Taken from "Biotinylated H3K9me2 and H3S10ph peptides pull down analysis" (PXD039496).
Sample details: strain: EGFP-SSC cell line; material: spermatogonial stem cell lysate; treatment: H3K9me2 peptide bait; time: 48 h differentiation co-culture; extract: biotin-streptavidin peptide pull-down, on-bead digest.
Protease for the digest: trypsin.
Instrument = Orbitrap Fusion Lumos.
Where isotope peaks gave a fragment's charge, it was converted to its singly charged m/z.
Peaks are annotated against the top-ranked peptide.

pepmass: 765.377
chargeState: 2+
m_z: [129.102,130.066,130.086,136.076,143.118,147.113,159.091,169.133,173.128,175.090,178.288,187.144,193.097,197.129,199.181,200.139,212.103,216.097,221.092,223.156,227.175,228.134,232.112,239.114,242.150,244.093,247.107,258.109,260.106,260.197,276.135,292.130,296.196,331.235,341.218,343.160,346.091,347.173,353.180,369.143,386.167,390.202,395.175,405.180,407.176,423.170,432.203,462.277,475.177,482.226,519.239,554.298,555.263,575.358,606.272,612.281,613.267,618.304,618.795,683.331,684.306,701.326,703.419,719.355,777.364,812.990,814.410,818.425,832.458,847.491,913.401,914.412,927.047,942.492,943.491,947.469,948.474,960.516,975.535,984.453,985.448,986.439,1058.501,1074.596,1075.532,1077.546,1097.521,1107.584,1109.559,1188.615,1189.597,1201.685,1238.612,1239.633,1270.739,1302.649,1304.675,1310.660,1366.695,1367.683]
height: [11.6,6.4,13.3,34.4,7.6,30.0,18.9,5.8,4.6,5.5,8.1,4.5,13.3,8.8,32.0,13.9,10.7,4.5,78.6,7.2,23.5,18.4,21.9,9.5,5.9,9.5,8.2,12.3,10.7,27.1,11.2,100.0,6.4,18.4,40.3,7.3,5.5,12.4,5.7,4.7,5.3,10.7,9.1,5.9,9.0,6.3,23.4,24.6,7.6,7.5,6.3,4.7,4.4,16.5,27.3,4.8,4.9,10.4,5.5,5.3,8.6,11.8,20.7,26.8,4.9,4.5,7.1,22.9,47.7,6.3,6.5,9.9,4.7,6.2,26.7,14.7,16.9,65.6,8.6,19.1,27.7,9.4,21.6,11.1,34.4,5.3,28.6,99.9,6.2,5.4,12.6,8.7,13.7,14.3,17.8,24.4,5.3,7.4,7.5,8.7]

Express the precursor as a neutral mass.
1528.739 Da, obtained as 2 × (m/z − 1.00728).

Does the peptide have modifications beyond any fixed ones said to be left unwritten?
Modifications to report: none.

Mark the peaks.
147.113 [y1+ +K], 260.197 [y2+ +L], 331.235 [y3+ +A], 462.277 [y4+ +M], 575.358 [y5+ +L], 703.419 [y6+ +Q], 832.458 [y7+ +E], 960.516 [y8+ +Q], 1107.584 [y9+ +F], 554.298 [y9++], 1238.612 [y10+ +M], 1366.695 [y12+ +GA], 221.092 [b2+ +YG], 292.130 [b3+ +A], 423.170 [b4+ +M], 129.102 [y1-H2O+], 130.086 [y1-NH3+], 943.491 [y8-NH3+], 193.097 [a2+], 395.175 [a4+], 242.150 [internal QL], 258.109 [internal QE], 260.106 [internal GAM], 276.135 [internal FQ], 386.167 [internal QEQ], 405.180 [internal FQE], 407.176 [internal MFQ], 136.076 [immonium Y]

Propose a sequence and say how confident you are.
YGAMFQEQLMALK
Estimated probability: 99%

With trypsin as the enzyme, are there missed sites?
Zero missed sites.

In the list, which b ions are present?
b2, b3 and b4.

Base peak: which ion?
m/z 292.130 is identified as b3+, representing the first 3 residues (YGA), charge 1+.

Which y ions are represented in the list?
y1, y2, y3, y4, y5, y6, y7, y8, y9, y10 and y12.